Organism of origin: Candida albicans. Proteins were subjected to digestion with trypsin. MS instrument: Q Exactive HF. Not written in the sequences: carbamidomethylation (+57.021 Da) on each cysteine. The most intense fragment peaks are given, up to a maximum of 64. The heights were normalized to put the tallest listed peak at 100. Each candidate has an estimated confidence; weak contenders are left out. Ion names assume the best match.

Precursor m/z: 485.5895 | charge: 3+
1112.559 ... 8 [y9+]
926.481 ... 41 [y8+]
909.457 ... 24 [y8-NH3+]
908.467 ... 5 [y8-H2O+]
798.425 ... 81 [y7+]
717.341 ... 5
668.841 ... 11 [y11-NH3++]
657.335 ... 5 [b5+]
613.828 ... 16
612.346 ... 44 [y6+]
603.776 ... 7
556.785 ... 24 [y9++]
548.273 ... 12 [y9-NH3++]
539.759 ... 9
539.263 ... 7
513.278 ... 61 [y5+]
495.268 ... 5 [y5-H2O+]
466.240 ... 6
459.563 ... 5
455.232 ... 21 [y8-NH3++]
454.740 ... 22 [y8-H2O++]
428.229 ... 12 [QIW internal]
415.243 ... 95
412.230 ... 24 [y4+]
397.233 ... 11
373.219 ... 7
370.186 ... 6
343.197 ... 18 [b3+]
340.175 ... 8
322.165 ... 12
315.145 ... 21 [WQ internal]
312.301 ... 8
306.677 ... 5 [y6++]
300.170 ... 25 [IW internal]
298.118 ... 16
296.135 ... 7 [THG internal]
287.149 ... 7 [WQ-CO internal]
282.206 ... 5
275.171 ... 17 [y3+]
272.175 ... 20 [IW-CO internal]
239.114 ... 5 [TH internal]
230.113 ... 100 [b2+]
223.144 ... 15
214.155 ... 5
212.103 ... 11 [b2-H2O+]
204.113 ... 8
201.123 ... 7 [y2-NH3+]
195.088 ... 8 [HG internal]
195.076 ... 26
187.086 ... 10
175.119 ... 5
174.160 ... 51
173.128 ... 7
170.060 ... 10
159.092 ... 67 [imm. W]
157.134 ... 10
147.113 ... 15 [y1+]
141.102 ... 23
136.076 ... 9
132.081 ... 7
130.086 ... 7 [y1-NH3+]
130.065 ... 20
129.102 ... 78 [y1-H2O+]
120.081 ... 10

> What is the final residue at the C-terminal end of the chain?
Lysine, symbol K.

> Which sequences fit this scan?
1. TQIWQWVTHGAK (near certain, 99%)

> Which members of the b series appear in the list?
b2, b3 and b5.